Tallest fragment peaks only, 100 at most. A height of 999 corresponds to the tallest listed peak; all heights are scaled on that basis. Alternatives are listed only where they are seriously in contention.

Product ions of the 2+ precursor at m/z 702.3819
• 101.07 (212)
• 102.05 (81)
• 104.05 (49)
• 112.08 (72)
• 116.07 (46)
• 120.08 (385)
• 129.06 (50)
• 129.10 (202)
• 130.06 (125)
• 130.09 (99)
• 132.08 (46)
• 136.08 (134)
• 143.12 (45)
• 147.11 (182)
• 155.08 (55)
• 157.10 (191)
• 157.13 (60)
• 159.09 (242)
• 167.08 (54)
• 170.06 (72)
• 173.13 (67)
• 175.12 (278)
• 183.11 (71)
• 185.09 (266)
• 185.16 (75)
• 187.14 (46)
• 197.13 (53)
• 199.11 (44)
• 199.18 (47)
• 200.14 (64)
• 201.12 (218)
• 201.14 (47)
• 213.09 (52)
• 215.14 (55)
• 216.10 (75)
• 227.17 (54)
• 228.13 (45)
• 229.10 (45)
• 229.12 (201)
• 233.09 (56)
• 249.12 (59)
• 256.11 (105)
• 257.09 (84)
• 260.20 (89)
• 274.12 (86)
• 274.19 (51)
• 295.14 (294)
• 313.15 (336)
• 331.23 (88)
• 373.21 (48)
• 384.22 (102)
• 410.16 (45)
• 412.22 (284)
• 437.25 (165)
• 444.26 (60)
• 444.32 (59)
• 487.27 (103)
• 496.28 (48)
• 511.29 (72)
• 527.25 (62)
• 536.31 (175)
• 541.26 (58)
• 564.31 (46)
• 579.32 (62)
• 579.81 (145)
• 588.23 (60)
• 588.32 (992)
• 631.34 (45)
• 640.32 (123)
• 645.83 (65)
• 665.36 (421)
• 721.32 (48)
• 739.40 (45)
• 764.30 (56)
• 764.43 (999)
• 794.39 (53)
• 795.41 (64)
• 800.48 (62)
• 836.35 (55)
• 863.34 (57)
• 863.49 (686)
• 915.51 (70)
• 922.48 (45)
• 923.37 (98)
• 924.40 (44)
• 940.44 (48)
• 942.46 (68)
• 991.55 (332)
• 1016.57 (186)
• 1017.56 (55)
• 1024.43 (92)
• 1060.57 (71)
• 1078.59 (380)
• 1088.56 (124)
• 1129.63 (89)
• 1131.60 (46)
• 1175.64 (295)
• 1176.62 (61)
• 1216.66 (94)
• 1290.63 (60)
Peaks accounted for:
175.12	y1
274.19	y2
437.25	y3
536.31	y4
665.36	y5
764.43	y6
863.49	y7
991.55	y8
496.28	y8^2
1078.59	y9
1175.64	y10
588.32	y10^2
645.83	y11^2
229.12	b2
541.26	b5
640.32	b6
739.40	b7
487.27	y8-H2O^2
1060.57	y9-H2O
579.32	y10-H2O^2
579.81	y10-NH3^2
201.12	a2
157.10	internal PS-CO
167.08	internal PS-H2O
185.09	internal PS
200.14	internal QV-CO
213.09	internal DP
216.10	internal SQ
228.13	internal QV
295.14	internal PSQ-H2O
313.15	internal PSQ
412.22	internal PSQV
511.29	internal PSQVV
101.07	Q immonium
102.05	E immonium
136.08	Y immonium
Hits:
1. LDPSQVVEVYVR | 99%
PTMs: none; Calculated monoisotopic mass: 1402.7456 Da; Precursor mass error: +2.6 ppm; Share of listed intensity explained: 62%; Bonds covered: 11 of 11; From protein: Ribosomal protein L11 C-terminal domain-containing protein (Mp_3g02020, A0AAF6AWH4); Taxon: Marchantia polymorpha; Measured neutral mass: 1402.749 Da; Order not fixed by the main ion series: none

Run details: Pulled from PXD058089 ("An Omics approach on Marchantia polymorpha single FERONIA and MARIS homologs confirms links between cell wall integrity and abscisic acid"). The material is from Marchantia polymorpha. Recorded for this sample: run type: fraction series; material: thallus with rhizoids; pooled conditions: Tak-1, Tak-2, Mpfer-1, Mpmri-1; extract: strong cation exchange fractionation; fraction: SCX fraction 6. Proteolysis: trypsin. Instrument and fragmentation method: Q Exactive Plus, HCD.